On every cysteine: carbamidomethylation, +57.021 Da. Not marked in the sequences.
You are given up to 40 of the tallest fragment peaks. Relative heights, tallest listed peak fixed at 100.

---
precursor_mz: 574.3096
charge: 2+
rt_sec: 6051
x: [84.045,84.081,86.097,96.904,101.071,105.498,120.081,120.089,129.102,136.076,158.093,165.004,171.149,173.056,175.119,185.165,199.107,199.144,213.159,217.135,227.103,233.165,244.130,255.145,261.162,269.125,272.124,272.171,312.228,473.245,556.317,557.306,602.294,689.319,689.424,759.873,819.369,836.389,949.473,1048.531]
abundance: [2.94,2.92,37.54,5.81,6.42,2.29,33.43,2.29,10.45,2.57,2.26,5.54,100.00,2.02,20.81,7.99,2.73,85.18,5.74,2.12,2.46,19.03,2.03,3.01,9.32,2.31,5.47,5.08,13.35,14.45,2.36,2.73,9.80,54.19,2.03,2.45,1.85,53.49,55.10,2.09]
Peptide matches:
1) VVLFSENSPR (0.99)
Elemental formula: C51H82N14O16
Theoretical neutral mass: 1146.6033 Da
Measured neutral mass: 1146.605 Da
Residues the ladder does not order: N7-S8
Fragment matches: {"84.05": "immonium E-H2O", "86.10": "immonium L/I", "120.08": "immonium F", "158.09": "y1-NH3", "171.15": "a2", "175.12": "y1", "185.17": "int VL-CO", "199.14": "b2", "213.16": "int VL", "233.17": "int LF-CO", "255.15": "y2-NH3", "261.16": "int LF", "272.17": "y2", "312.23": "b3", "473.25": "y4", "602.29": "y5", "689.32": "y6", "819.37": "y7-NH3", "836.39": "y7", "949.47": "y8", "1048.53": "y9"}

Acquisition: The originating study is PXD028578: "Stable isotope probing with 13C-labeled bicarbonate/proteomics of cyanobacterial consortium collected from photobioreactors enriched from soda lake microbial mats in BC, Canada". The sample derives from Phormidium sp. OSCR. Stable isotope probing with 13C-bicarbonate combined with metaproteomics was used to follow carbon transfer from the cyanobacterium Candidatus Phormidium alkaliphilum to heterotrophic members of an alkaliphilic soda-lake consortium. Cultures from a stirred photobioreactor received 2% 13C bicarbonate under a 16:8 h light:dark cycle. Samples were taken initially and at the end of each day and night over two days. Sample conditions: material: cell pellet; treatment: 13C-bicarbonate (2% 13C); setting: stirred photobioreactor, 16:8 h light:dark. The protein sample was treated with trypsin for digestion. Instrument: Q Exactive, HCD.